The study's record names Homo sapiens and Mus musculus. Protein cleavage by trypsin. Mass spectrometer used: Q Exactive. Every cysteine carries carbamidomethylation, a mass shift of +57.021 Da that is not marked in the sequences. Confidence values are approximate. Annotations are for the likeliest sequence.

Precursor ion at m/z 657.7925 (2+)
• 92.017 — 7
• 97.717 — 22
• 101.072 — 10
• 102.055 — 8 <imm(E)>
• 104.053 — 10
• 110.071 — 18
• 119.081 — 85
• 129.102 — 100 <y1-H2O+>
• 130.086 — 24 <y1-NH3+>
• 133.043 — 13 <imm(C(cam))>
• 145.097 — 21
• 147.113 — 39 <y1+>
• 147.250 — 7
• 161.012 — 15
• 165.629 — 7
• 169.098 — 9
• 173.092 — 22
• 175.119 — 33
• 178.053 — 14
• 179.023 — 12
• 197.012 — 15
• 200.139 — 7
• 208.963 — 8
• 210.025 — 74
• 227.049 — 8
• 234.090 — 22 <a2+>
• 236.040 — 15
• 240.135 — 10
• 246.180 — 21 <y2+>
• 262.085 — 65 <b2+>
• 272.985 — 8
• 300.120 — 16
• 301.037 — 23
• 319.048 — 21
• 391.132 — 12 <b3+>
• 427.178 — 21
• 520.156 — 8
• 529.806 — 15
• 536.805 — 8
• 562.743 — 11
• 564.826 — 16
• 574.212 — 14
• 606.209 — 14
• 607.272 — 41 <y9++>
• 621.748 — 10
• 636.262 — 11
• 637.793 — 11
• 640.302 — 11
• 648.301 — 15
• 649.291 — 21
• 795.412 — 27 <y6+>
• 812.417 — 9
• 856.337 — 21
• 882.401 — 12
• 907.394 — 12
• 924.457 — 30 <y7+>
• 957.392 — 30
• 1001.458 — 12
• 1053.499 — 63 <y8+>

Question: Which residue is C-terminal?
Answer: That is lysine (K).

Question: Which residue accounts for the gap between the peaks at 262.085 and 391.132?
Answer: The spacing comes out at 129.047. That corresponds to glutamate (E), residue mass 129.043.

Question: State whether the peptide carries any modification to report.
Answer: Nope.

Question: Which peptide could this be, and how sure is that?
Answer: TCEECNFKVK
Posterior probability: 0.99

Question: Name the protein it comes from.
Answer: Integrin beta-4 (ITGB4, P16144, Homo sapiens), residues 647 to 656.

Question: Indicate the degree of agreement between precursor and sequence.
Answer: Calculated m/z 657.7945 implies an error of -3.0 ppm.

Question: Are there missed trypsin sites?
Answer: missed=1; after K8.

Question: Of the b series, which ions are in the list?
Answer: b2 and b3.